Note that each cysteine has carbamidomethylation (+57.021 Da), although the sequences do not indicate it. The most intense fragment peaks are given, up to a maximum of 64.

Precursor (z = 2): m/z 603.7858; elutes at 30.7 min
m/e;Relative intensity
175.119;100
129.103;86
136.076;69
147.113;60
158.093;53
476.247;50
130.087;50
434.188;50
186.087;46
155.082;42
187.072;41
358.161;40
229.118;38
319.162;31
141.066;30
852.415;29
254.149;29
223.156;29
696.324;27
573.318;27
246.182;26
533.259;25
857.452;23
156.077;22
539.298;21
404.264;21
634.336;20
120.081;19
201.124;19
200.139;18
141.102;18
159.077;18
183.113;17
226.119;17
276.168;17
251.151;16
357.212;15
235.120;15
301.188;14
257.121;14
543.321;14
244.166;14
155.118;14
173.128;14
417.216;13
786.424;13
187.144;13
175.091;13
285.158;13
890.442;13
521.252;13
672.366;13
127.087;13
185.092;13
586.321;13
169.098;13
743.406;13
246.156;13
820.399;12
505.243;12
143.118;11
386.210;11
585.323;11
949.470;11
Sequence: ADAPGVYVN(+0.98)GDK
Est. probability: 0.99
Modifications: deamidation on N9; Formula: C52H79N13O20; Precursor mass error: +0.5 ppm; Bonds covered: 8 of 11; Residues whose order the peaks leave open: A1-D2, G5-V6, G10-D11
Identified fragments: y1-H2O (129.103); immonium Y (136.076); y1 (147.113); y1-NH3 (130.087); y4 (434.188); b2 (187.072); y3 (319.162); y8 (852.415); internal PGV (254.149); y6 (696.324); y5 (533.259); a2 (159.077); internal APG (226.119); internal PGVY (417.216); y9 (949.470)

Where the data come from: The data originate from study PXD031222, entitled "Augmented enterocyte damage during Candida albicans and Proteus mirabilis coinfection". The study's record names Candida albicans and Proteus mirabilis HI4320. Conditions of this sample: strain: HI4320; medium: KBM cell culture medium; treatment: none (unconditioned medium); time: 5 h. Digested with trypsin. The data come from Q Exactive HF.